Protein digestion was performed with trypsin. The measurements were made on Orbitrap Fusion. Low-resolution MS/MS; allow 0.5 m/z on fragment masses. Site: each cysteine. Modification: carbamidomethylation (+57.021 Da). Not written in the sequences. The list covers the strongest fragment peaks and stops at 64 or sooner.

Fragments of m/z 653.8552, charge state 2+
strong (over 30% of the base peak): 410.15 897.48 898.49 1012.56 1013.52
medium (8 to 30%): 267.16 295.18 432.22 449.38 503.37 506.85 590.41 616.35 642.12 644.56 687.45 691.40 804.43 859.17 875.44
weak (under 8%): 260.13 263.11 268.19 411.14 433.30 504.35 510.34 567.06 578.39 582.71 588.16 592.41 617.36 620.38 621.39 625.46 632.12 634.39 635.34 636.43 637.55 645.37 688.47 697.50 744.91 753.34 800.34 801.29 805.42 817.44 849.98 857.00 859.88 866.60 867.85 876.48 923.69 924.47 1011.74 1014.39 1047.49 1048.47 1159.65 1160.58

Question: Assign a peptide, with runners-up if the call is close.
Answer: FFDPLALAGDLK
Confidence: secure
Next best: n/a

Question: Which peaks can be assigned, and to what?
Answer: 260.13 (y2), 267.16 (a2), 295.18 (b2), 410.15 (b3), 411.14 (b3 iso1), 432.22 (y4), 433.30 (y4 iso1), 449.38 (y9²⁺), 503.37 (y5), 504.35 (y5 iso1), 506.85 (y10²⁺), 616.35 (y6), 617.36 (y6 iso1), 620.38 (b5), 621.39 (b5 iso1), 687.45 (y7), 688.47 (y7 iso1), 691.40 (b6), 804.43 (b7), 805.42 (b7 iso1), 875.44 (b8), 876.48 (b8 iso1), 897.48 (y9), 898.49 (y9 iso1), 1012.56 (y10), 1013.52 (y10 iso1), 1047.49 (b10), 1048.47 (b10 iso1), 1159.65 (y11), 1160.58 (b11)

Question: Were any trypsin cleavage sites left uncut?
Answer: No missed sites.

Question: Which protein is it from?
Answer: Chlorophyll a-b binding protein, chloroplastic (KP509_08G051300, A0A8T2UAF0), residues 207 to 218.

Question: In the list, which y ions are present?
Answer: y2, y4, y5, y6, y7, y9, y10 and y11.

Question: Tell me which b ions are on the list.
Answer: b2, b3, b5, b6, b7, b8, b10 and b11.